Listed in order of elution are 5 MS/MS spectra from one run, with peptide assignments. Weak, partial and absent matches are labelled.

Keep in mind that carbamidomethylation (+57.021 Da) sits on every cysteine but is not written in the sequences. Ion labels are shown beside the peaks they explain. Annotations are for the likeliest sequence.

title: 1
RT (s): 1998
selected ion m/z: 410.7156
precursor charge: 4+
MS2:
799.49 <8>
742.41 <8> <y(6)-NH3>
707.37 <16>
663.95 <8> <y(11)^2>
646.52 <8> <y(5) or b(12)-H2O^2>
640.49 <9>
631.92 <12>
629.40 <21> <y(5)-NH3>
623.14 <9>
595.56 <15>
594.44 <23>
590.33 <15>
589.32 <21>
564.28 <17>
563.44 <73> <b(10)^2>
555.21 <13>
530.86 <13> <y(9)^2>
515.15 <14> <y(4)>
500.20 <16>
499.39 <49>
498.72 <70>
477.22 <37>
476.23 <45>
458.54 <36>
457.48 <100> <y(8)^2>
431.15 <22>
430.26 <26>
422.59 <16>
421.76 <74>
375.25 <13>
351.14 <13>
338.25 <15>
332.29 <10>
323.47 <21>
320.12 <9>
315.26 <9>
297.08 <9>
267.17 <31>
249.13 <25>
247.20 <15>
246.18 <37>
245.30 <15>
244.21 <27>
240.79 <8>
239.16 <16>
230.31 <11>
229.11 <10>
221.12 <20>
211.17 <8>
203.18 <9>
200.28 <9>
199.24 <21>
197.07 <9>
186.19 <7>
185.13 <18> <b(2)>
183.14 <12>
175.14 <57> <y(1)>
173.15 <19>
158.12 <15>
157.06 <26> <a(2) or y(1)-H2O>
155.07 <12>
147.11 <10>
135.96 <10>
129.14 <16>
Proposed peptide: LAEHEM[Oxidation]PGLMALRR - 99%

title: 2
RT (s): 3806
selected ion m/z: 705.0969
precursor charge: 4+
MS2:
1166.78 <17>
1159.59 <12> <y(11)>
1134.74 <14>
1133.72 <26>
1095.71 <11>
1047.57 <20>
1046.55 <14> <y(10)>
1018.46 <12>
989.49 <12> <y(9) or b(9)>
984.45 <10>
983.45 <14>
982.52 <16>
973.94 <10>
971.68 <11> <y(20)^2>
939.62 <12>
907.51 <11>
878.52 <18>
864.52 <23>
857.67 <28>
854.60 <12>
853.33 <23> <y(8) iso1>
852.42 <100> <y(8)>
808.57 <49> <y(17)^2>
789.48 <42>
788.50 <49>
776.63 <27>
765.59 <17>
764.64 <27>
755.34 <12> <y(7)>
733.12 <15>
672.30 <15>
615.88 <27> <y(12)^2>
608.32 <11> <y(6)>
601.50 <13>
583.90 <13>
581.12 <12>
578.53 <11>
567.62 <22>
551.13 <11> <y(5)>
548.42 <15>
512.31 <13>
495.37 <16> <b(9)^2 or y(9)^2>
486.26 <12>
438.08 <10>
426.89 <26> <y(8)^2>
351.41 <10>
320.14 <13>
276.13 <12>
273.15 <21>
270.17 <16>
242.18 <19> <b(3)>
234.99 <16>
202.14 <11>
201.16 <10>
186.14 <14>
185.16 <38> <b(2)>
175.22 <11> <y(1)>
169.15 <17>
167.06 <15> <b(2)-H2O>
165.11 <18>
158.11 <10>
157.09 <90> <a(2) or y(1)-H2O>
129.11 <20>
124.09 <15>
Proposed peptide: ALGM[Oxidation]DEDKLNVSGGAIALGHPFGM[Oxidation]TGAR - 99%

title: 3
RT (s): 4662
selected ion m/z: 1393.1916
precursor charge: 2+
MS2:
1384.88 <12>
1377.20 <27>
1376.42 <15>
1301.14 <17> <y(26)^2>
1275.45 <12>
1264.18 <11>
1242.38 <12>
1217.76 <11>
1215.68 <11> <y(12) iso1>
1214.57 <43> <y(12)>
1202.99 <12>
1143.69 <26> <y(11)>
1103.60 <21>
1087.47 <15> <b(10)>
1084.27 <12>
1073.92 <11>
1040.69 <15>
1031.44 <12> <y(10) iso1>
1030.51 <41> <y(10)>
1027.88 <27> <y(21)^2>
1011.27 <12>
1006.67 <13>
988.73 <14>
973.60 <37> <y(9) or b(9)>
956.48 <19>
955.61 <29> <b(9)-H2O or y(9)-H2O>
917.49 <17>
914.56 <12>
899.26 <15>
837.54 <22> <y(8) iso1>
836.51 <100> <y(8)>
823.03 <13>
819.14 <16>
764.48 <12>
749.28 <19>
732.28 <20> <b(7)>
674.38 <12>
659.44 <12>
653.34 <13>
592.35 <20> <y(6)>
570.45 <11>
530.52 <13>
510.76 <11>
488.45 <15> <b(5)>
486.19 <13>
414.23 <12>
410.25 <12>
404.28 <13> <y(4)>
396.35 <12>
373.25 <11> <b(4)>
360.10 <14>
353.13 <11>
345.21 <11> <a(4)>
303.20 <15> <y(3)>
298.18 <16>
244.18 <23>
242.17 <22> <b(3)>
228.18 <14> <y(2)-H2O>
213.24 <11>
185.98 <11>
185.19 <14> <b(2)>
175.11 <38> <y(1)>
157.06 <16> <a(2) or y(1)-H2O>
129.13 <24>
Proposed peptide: ALGMDEDKLNVSGGAIALGHPFGMTGAR - 99%

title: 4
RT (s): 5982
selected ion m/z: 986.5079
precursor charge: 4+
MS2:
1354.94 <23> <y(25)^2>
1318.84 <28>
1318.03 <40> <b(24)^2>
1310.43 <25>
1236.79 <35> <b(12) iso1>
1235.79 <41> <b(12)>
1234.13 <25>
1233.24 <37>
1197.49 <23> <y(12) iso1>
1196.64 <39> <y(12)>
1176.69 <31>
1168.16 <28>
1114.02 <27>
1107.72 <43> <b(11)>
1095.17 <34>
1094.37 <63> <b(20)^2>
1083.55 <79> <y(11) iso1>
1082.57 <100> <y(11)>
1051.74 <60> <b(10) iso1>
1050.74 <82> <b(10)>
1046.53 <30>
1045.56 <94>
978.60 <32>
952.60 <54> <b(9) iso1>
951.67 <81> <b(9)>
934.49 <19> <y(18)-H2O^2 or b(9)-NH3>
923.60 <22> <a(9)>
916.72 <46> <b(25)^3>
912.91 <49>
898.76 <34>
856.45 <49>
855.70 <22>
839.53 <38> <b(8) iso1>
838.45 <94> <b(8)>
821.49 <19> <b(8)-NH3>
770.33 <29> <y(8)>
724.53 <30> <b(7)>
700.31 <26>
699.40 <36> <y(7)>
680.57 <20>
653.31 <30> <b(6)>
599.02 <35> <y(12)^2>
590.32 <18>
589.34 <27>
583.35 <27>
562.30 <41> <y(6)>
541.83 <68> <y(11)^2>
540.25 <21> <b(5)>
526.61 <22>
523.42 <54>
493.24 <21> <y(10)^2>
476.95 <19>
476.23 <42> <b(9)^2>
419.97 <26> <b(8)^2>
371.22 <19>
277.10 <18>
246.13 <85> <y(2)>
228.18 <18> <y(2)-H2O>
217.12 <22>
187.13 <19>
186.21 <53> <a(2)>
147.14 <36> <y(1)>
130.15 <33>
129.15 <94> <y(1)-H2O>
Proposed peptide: GRLNVLANIVGKPYSQIFSEFEGNLNPSQAHGSGDVK - 99%

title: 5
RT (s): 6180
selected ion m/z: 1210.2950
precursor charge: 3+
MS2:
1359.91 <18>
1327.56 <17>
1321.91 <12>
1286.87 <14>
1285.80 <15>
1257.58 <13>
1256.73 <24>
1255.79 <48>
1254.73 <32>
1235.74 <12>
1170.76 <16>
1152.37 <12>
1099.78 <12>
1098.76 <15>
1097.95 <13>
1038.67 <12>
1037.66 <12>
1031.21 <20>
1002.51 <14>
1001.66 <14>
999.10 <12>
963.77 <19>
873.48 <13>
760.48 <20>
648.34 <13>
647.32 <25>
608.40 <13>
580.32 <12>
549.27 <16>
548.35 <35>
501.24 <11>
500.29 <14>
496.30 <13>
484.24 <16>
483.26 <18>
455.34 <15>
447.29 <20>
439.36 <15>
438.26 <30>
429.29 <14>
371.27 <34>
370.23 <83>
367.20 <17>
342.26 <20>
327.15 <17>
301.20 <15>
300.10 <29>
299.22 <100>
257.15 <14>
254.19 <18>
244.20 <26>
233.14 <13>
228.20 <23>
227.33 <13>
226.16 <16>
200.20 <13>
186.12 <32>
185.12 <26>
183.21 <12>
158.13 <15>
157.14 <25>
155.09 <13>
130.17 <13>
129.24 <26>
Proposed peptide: unassigned

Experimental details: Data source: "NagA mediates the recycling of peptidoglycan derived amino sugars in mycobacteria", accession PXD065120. The sample originates from Mycolicibacterium smegmatis. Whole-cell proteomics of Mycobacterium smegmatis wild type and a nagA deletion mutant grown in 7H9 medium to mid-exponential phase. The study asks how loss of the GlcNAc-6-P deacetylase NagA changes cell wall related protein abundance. Conditions of this sample: material: whole cells; medium: Middlebrook 7H9; time: mid-exponential phase (OD600 0.8); genotype: wild type. The proteins underwent trypsin digestion. The data come from Orbitrap Fusion. The fragment scans are low resolution (about ±0.5 m/z).